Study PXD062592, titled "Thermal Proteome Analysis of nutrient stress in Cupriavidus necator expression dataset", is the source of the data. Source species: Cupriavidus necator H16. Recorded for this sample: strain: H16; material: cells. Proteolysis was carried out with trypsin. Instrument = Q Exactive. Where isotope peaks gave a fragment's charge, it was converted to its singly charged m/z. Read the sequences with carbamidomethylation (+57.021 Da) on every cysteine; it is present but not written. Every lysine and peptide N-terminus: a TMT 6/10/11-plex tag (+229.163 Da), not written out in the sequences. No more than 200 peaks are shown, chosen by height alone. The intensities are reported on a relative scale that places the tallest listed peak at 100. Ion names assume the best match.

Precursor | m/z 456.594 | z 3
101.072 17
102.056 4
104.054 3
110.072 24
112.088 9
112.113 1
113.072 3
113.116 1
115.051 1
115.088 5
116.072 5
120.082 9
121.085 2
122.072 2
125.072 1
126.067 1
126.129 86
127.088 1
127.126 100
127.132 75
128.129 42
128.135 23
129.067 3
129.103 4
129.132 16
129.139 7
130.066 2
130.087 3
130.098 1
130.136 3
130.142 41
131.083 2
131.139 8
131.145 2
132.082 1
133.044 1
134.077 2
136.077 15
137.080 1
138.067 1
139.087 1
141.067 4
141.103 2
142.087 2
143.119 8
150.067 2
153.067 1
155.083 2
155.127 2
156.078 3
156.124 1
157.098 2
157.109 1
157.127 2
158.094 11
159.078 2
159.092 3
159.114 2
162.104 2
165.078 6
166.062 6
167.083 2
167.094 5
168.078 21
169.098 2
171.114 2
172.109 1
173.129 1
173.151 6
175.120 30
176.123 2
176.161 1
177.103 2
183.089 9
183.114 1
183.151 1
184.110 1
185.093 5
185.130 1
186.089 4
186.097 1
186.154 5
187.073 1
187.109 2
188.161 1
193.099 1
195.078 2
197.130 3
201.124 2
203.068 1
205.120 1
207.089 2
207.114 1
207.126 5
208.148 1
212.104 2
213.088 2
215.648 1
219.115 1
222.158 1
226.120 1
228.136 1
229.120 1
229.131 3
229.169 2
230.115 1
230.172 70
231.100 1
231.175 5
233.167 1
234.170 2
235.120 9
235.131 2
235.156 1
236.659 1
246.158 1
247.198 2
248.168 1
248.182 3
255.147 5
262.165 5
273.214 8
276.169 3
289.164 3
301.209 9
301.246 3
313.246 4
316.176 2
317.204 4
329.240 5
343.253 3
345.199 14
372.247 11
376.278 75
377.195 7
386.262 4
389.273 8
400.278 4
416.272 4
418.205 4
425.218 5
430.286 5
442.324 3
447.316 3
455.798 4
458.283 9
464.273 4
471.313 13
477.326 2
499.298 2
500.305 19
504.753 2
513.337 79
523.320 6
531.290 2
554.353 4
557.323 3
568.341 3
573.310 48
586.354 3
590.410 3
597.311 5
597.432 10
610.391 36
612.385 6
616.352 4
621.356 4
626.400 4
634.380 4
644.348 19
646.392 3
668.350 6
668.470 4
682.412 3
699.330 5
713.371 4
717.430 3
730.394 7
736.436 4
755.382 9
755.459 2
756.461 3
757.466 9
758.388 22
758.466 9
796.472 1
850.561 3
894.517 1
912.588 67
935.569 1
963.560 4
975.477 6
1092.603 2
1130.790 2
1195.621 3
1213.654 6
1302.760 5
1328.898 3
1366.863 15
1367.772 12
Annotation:
| m/z | ion |
|---|---|
| 376.278 | y1 |
| 513.337 | y2 |
| 610.391 | y3 |
| 345.199 | b1 |
| 458.283 | b2 |
| 573.310 | b3 |
| 644.348 | b4 |
| 758.388 | b5 |
| 975.477 | b7-NH3 |
| 317.204 | a1 |
| 430.286 | a2 |
| 616.352 | a4 |
| 730.394 | a5 |
| 1367.772 | precursor |
| 110.072 | H immonium |
| 230.172 | cleaved tag |
| 126.129 | reporter |
| 127.126 | reporter |
| 127.132 | reporter |
| 128.129 | reporter |
| 128.135 | reporter |
| 129.132 | reporter |
| 129.139 | reporter |
| 130.136 | reporter |
| 130.142 | reporter |
| 131.139 | reporter |
| 131.145 | reporter |
| 231.175 | cleaved tag+i |
Sequence: DIDANPHK (99%)
Mods: only the fixed ones; Elemental formula: C54[13C]8H100N14[15N]2O18; Cleavages seen: 7 of 7; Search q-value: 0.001; Organism: Cupriavidus necator